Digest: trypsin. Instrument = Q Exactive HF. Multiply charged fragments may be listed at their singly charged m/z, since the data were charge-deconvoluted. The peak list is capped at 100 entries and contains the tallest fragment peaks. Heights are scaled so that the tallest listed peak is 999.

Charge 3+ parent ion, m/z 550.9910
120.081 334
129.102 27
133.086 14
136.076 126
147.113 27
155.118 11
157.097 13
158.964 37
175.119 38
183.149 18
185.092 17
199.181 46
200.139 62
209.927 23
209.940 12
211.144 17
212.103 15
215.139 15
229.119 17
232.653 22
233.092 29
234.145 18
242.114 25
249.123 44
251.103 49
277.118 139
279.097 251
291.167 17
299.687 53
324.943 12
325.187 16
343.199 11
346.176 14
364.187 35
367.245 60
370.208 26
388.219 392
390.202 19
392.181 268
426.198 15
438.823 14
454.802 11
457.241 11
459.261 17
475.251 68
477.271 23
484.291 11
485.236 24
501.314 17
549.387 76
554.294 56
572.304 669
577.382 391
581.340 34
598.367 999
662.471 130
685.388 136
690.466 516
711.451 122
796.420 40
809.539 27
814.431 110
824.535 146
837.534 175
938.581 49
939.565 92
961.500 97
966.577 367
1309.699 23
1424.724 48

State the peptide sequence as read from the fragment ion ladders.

The precursor appears at m/z 550.9910 with charge 3+; its neutral mass is 1649.951 Da.

y series from the C-terminal end, starting value H2O + H+ (19.018):
y1 147.113: +128.095 = K
y2 234.145: +87.032 = S
y3 291.167: +57.022 = G
y4 388.219: +97.052 = P
y5 475.251: +87.032 = S
y6 572.304: +97.053 = P
y7 685.388: +113.084 = L/I
y8 814.431: +129.043 = E
y9 961.500: +147.069 = F
How far from the last y ion to MH+? 689.46 = a stretch of undetermined residues

b fragments, read from the N-terminus, starting with one proton (1.007):
b? 367.245: +366.238 = a stretch of undetermined residues
b? 577.382: +210.137 = possibly L/I + P (order not shown)
b? 690.466: +113.084 = L/I
b? 837.534: +147.068 = F
b? 966.577: +129.043 = E

Result: {366.238}{210.137}LFELPSPGSK, incomplete where a mass is shown. Mass does not tell L from I, so L stands for either.

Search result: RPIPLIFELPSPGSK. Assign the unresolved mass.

RPI weighs 366.238, for the gap of 366.238.
PL weighs 210.137, for the gap of 210.137.
Calculated mass 1649.950 Da; observed 1649.951 Da.

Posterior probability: 99%
Annotation: {"F immonium": 120.081, "y1-H2O+": 129.102, "y1+": 147.113, "PS-CO internal": 157.097, "b3-H2O++": 175.119, "PI-CO internal": 183.149, "PS internal": 185.092, "PI internal": 211.144, "b4++": 232.653, "y2+": 234.145, "SPG internal": 242.114, "FE-CO internal": 249.123, "FE internal": 277.118, "y3+": 291.167, "y7++": 343.199, "b3+": 367.245, "y4-H2O+": 370.208, "y4+": 388.219, "IFE internal": 390.202, "PSPGS internal": 426.198, "y5-H2O+": 457.241, "y5+": 475.251, "a5+": 549.387, "y6-H2O+": 554.294, "y6+": 572.304, "b5+": 577.382, "a6+": 662.471, "y7+": 685.388, "b6+": 690.466, "y8-H2O+": 796.420, "a7+": 809.539, "y8+": 814.431, "b7+": 837.534, "a8+": 938.581, "y9+": 961.500, "b8+": 966.577}